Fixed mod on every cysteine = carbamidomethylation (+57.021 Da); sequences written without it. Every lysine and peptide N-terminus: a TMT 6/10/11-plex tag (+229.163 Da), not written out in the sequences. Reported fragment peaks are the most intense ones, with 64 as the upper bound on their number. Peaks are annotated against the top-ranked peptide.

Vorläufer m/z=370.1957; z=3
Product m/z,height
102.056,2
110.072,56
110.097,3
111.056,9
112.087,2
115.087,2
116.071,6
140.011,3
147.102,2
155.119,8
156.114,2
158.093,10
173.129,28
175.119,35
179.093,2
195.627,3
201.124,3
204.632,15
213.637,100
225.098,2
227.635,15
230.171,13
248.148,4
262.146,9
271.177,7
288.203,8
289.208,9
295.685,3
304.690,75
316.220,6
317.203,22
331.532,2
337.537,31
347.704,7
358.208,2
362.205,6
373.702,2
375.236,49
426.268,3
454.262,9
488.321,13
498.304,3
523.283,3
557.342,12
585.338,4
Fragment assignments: 110.072 -> imm. H | 112.087 -> imm. R-NH3 | 158.093 -> y1-NH3 | 173.129 -> internal-LS-CO | 175.119 -> y1 | 201.124 -> internal-LS | 227.635 -> b2(2+) | 230.171 -> cleaved tag | 262.146 -> b3-H3PO4(2+) | 271.177 -> y2-NH3 | 288.203 -> y2 | 289.208 -> a1 | 317.203 -> b1 | 337.537 -> p-H3PO4(3+) | 347.704 -> y6-H3PO4(2+) | 358.208 -> y3-NH3 | 362.205 -> b5-H3PO4(2+) | 375.236 -> y3 | 426.268 -> a2 | 454.262 -> b2 | 488.321 -> y4 | 523.283 -> b3-H3PO4 | 557.342 -> y5-H3PO4
First choice: SHS[Phospho]LSIR (confidence 0.99)
PTMs: phosphorylation on S3 | Molecular formula: C41[13C]4H79N13[15N]O16P | Precursor error: +1.1 ppm | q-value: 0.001 | Residues whose order the peaks leave open: none

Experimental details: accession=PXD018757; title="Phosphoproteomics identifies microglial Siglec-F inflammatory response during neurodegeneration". The sample derives from Mus musculus. The sample: method: TMT labelled, phosphopeptide enrichment, LC-MS/MS. The proteins underwent trypsin digestion. The fragmentation method was HCD.